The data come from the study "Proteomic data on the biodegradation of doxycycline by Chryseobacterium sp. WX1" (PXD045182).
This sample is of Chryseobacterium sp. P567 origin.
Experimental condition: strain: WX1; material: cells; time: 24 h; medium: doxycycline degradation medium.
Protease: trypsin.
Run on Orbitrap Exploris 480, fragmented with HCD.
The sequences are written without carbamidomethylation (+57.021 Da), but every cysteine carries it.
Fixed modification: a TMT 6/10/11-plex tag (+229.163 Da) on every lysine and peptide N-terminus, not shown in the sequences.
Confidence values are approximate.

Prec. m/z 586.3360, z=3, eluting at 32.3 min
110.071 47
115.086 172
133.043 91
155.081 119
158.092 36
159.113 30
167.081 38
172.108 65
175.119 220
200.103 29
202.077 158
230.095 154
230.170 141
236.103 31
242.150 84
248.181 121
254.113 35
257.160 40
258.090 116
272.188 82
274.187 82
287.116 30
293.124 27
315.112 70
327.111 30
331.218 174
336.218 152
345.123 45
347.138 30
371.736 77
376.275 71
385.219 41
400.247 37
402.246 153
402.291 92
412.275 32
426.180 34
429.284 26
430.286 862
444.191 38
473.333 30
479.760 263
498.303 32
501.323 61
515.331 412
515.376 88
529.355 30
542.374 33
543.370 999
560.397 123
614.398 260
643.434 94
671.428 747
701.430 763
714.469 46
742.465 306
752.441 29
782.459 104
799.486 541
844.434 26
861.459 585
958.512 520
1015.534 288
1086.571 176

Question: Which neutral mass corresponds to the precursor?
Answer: Evaluating 3 × (m/z − 1.00728) gives 1755.986 Da.

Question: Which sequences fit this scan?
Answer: TVIQAGPCSVLQVR, 0.99

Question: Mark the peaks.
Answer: Imm-C(cam) (133.04), internal GP (155.08), y1-17 (158.09), internal QA-28 (172.11), y1 (175.12), internal QA (200.10), internal PC-28 (230.10), tag ion (230.17), internal IQ (242.15), y2-17 (257.16), internal PC (258.09), y2 (274.19), internal GPC (315.11), internal PCS-18 (327.11), b1 (331.22), internal PCS (345.12), internal CSV (347.14), y3-17 (385.22), y3 (402.25), a2 (402.29), b2-18 (412.28), b2 (430.29), internal PCSV (444.19), y8^2+ (479.76), y4-17 (498.30), y4 (515.33), a3 (515.38), b3 (543.37), y5 (614.40), a4 (643.43), b4 (671.43), y6 (701.43), a5 (714.47), b5 (742.47), b6-17 (782.46), b6 (799.49), y7-17 (844.43), y7 (861.46), y8 (958.51), y9 (1015.53), y10 (1086.57)

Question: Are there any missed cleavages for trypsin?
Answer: The peptide contains none.